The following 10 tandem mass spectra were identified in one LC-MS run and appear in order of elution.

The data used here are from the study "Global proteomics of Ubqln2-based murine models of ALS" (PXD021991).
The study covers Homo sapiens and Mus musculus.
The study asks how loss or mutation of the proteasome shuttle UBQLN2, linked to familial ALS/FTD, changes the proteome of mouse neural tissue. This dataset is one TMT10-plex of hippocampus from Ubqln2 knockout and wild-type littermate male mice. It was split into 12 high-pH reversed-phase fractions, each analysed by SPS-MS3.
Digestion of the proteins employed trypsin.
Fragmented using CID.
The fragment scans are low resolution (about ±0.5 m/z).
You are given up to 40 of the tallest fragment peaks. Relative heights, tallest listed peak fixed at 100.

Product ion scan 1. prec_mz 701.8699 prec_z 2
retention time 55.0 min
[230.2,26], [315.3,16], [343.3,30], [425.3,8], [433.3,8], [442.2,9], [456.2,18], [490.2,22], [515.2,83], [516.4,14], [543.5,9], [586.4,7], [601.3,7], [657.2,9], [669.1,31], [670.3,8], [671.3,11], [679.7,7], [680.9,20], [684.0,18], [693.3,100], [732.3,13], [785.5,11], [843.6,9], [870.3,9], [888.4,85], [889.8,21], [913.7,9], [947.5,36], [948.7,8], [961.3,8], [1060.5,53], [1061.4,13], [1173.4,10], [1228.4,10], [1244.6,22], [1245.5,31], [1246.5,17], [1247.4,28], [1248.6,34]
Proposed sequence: [TMT6plex]-LGDAAGSC[Carbamidomethyl]PGIR (confidence 0.99)
Chemical formula: C55[13C]4H100N17[15N]O19S
Calculated mass: 1401.7237 Da
Precursor mass error: +1.1 ppm
Share of listed intensity explained: 51%
Bond coverage: 6 of 11
Explained peaks: y(4) = 442.2, y(9) = 888.4, y(11) = 1060.5, b(1) = 343.3, b(3) = 515.2, b(4) = 586.4, b(5) = 657.2, b(8) = 961.3, b(11) = 1228.4, y(4)-NH3 = 425.3, y(6)-H2O = 671.3, a(1) = 315.3, precursor-H2O²⁺ = 693.3, b(3) iso1 = 516.4, y(11) iso1 = 1061.4

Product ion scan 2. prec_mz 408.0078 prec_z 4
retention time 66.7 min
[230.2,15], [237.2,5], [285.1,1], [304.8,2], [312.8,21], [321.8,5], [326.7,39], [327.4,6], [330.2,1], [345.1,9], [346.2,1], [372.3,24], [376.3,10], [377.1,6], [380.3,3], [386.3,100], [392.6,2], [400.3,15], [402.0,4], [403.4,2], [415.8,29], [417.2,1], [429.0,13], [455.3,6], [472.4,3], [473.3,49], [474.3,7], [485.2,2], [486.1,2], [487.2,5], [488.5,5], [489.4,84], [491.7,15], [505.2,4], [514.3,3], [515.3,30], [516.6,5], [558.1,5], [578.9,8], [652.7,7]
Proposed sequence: [TMT6plex]-DGIHFK[TMT6plex]PK[TMT6plex] (confidence 0.99)
Chemical formula: C68[13C]12H128N15[15N]3O17
Calculated mass: 1628.0018 Da
Precursor mass error: +0.2 ppm
Share of listed intensity explained: 78%
Bond coverage: 6 of 7
Explained peaks: y(1) = 376.3, y(2) = 473.3, y(2)²⁺ = 237.2, y(3)²⁺ = 415.8, y(4)²⁺ = 489.4, y(5)³⁺ = 372.3, y(7)³⁺ = 429.0, b(1) = 345.1, b(3) = 515.3, b(4)²⁺ = 326.7, b(5)²⁺ = 400.3, b(6)²⁺ = 578.9, b(6)³⁺ = 386.3, y(2)-H2O = 455.3, a(3) = 487.2, y(2) iso1 = 474.3

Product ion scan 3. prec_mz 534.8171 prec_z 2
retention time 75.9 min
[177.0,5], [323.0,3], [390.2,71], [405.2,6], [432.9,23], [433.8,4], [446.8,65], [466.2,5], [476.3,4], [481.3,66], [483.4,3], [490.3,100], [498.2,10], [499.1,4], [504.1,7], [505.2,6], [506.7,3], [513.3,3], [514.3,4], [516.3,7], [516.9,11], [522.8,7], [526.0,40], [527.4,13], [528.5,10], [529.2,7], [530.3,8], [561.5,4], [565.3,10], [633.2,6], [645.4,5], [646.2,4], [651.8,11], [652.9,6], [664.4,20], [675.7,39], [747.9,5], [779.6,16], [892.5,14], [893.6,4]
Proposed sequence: [TMT6plex]-HVVVDLSA (confidence 0.99)
Chemical formula: C45[13C]4H82N11[15N]O14
Calculated mass: 1067.6178 Da
Precursor mass error: +1.7 ppm
Share of listed intensity explained: 53%
Bond coverage: 6 of 7
Explained peaks: y(2) = 177.0, y(4) = 405.2, b(2) = 466.2, b(3) = 565.3, b(4) = 664.4, b(5)²⁺ = 390.2, b(6) = 892.5, b(6)²⁺ = 446.8, b(7)²⁺ = 490.3, precursor-H2O²⁺ = 526.0, b(6) iso1 = 893.6

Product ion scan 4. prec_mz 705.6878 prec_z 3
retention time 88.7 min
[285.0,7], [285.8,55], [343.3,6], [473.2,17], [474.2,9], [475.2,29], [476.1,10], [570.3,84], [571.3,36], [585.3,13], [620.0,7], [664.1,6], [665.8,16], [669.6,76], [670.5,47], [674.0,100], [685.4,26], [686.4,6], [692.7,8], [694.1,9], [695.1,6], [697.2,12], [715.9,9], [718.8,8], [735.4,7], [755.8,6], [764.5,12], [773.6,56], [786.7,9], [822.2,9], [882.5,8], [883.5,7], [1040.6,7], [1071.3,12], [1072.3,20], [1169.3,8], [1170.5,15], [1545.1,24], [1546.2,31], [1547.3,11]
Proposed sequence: [TMT6plex]-SSAPYFSAEC[Carbamidomethyl]TDPPK[TMT6plex] (confidence 0.99)
Chemical formula: C88[13C]8H145N19[15N]2O30S
Calculated mass: 2114.0396 Da
Precursor mass error: +0.9 ppm
Share of listed intensity explained: 47%
Bond coverage: 8 of 14
Explained peaks: y(2) = 473.2, y(3) = 570.3, y(3)²⁺ = 285.8, y(4) = 685.4, y(4)²⁺ = 343.3, b(3) = 475.2, b(5) = 735.4, b(6) = 882.5, b(8) = 1040.6, b(9) = 1169.3, b(9)²⁺ = 585.3, b(11)²⁺ = 715.9, b(12)²⁺ = 773.6, b(13)²⁺ = 822.2, b(12)-H2O²⁺ = 764.5, b(3) iso1 = 476.1, y(3) iso1 = 571.3, y(4) iso1 = 686.4

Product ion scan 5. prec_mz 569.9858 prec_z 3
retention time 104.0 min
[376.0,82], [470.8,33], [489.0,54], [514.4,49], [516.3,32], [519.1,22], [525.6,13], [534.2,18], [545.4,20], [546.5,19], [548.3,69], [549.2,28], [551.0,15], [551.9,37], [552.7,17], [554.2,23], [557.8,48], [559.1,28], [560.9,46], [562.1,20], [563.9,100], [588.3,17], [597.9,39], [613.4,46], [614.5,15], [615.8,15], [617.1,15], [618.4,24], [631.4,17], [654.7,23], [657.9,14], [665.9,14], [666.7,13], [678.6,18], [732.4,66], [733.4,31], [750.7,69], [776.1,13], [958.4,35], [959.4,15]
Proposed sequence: [TMT6plex]-C[Carbamidomethyl]EVNPEHVILLR (confidence 0.99)
Chemical formula: C72[13C]4H127N20[15N]O21S
Calculated mass: 1706.9341 Da
Precursor mass error: +0.9 ppm
Share of listed intensity explained: 53%
Bond coverage: 7 of 11
Explained peaks: y(4) = 514.4, y(5) = 613.4, y(6) = 750.7, y(6)²⁺ = 376.0, y(8)²⁺ = 489.0, b(2) = 519.1, b(3) = 618.4, b(4) = 732.4, b(6) = 958.4, b(7)²⁺ = 548.3, b(8)²⁺ = 597.9, b(9)²⁺ = 654.7, b(6)-H2O²⁺ = 470.8, y(5) iso1 = 614.5, b(4) iso1 = 733.4, b(6) iso1 = 959.4

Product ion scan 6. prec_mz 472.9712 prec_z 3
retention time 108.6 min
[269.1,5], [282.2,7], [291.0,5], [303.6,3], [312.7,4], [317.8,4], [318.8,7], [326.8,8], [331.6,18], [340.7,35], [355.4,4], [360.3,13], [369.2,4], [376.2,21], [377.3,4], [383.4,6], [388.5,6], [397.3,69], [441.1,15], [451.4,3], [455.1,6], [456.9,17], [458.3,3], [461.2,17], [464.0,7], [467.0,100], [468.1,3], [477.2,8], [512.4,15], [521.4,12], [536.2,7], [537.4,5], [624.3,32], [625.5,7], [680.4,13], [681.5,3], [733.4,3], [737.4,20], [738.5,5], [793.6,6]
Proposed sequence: [TMT6plex]-LHTVLFTK[TMT6plex] (confidence 0.99)
Chemical formula: C62[13C]8H115N13[15N]2O15
Calculated mass: 1415.8906 Da
Precursor mass error: +0.8 ppm
Share of listed intensity explained: 72%
Bond coverage: 4 of 7
Explained peaks: y(1) = 376.2, y(2) = 477.2, y(3) = 624.3, y(3)²⁺ = 312.7, y(4) = 737.4, y(4)²⁺ = 369.2, b(4) = 680.4, b(4)²⁺ = 340.7, b(5)²⁺ = 397.3, b(7)²⁺ = 521.4, y(4)-H2O²⁺ = 360.3, b(4)-H2O²⁺ = 331.6, b(7)-H2O²⁺ = 512.4, precursor-H2O³⁺ = 467.0, y(1) iso1 = 377.3, y(3) iso1 = 625.5, b(4) iso1 = 681.5, y(4) iso1 = 738.5

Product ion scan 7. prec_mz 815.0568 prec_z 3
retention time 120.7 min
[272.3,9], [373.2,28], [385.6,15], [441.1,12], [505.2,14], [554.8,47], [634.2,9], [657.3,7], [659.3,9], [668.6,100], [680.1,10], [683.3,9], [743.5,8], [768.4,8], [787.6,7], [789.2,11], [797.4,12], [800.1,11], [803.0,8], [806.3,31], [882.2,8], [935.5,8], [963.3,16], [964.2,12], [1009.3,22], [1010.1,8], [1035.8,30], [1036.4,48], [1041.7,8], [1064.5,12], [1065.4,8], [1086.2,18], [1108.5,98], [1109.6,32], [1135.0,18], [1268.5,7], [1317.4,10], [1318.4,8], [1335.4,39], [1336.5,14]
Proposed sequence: [TMT6plex]-SC[Carbamidomethyl]QYLQVPQDEWSGYTPR (confidence 0.90)
Chemical formula: C105[13C]4H160N27[15N]O34S
Calculated mass: 2442.1477 Da
Precursor mass error: +0.4 ppm
Share of listed intensity explained: 71%
Bond coverage: 9 of 17
Explained peaks: y(2) = 272.3, y(3) = 373.2, y(6) = 680.1, y(11) = 1335.4, y(11)²⁺ = 668.6, b(4) = 768.4, b(5)²⁺ = 441.1, b(6) = 1009.3, b(6)²⁺ = 505.2, b(7) = 1108.5, b(7)²⁺ = 554.8, b(11)²⁺ = 789.2, b(12)²⁺ = 882.2, b(15)²⁺ = 1036.4, b(16)²⁺ = 1086.2, b(17)²⁺ = 1135.0, y(11)-H2O = 1317.4, y(11)-H2O²⁺ = 659.3, b(6) iso1 = 1010.1, b(7) iso1 = 1109.6, y(11) iso1 = 1336.5

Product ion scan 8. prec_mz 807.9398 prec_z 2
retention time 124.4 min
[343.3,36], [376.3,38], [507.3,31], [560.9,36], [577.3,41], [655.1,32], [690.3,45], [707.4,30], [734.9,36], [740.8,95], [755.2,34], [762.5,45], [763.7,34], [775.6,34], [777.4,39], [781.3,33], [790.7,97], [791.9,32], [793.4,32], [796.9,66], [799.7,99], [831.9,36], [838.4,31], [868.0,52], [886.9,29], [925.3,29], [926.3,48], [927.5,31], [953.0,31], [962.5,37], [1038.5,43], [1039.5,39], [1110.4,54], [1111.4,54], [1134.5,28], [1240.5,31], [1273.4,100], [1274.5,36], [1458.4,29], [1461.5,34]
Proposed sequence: [TMT6plex]-IYALSENVSSFR (confidence 0.90)
Chemical formula: C70[13C]4H116N17[15N]O22
Calculated mass: 1613.8616 Da
Precursor mass error: +2.1 ppm
Share of listed intensity explained: 15%
Bond coverage: 4 of 11
Explained peaks: y(7) = 838.4, y(8) = 925.3, y(9) = 1038.5, b(1) = 343.3, b(3) = 577.3, b(4) = 690.3, b(5) = 777.4

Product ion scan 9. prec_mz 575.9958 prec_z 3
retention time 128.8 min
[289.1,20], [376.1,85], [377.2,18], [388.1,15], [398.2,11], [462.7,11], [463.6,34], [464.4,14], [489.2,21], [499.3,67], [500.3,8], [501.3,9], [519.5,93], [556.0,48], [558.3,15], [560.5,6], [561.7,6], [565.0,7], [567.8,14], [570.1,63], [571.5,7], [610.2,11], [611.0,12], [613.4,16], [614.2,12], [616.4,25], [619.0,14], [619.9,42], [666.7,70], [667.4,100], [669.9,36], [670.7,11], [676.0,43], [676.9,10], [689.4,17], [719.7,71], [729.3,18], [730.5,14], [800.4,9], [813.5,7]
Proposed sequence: [TMT6plex]-AEQPSALALDLVNR (confidence 0.90)
Chemical formula: C72[13C]4H129N20[15N]O24
Calculated mass: 1724.9624 Da
Precursor mass error: +1.8 ppm
Share of listed intensity explained: 41%
Bond coverage: 8 of 13
Explained peaks: y(2) = 289.1, y(3) = 388.1, y(4) = 501.3, y(5) = 616.4, y(6) = 729.3, y(7) = 800.4, b(3) = 558.3, b(6) = 813.5, b(7)²⁺ = 463.6, b(8)²⁺ = 499.3, b(9)²⁺ = 556.0, b(10)²⁺ = 613.4, b(11)²⁺ = 669.9, b(12)²⁺ = 719.7, precursor-H2O³⁺ = 570.1

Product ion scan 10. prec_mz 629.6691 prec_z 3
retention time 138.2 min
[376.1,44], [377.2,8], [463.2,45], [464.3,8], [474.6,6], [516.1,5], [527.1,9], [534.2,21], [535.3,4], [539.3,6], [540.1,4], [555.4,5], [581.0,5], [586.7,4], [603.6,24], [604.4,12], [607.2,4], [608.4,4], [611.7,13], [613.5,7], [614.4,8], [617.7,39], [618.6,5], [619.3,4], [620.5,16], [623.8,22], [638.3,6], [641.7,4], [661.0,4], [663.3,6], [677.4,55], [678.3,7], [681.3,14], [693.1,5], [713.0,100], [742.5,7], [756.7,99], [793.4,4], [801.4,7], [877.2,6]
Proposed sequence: [TMT6plex]-TNDFGLAEEFASK[TMT6plex] (confidence 0.90)
Chemical formula: C79[13C]8H133N17[15N]2O27
Calculated mass: 1885.9827 Da
Precursor mass error: +1.4 ppm
Share of listed intensity explained: 70%
Bond coverage: 6 of 12
Explained peaks: y(1) = 376.1, y(2) = 463.2, y(3) = 534.2, y(4) = 681.3, b(7)²⁺ = 474.6, b(8)²⁺ = 539.3, b(9)²⁺ = 603.6, b(10)²⁺ = 677.4, b(11)²⁺ = 713.0, b(12)²⁺ = 756.7, y(4)-H2O = 663.3, precursor-H2O³⁺ = 623.8, y(1) iso1 = 377.2, y(2) iso1 = 464.3, y(3) iso1 = 535.3